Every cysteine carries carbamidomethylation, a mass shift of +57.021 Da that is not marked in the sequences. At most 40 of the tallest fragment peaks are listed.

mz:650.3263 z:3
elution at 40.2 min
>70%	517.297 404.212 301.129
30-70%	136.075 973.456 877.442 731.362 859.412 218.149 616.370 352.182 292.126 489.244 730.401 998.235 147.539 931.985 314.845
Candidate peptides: {"YHLGPYQNVM[Oxidation]NVIGEAK": 0.99}
Modified residues: oxidation on M10
Formula: C87H133N23O26S
Calculated monoisotopic mass: 1947.9513 Da
Error: +3.0 ppm
Cleavages seen: 10 of 16
Neutral mass: 1947.957 Da
Order not shown by the fragments: Y1-H2, L3-Y6, G14-E15, A16-K17
Matched peaks:
immonium Y	136.075
y2	218.149
int YQ	292.126
b2	301.129
y4	404.212
y5	517.297
y6	616.370
y7	730.401
b6	731.362
b7	859.412
y8	877.442
b8	973.456

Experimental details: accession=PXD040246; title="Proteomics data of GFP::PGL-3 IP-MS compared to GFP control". The sample is from Caenorhabditis elegans. Recorded for this sample: material: embryos; treatment: heat stress (26 °C); extract: GFP-Trap immunoprecipitation. The enzyme used for digestion was trypsin. Recorded with HCD fragmentation (instrument: Orbitrap Exploris 480).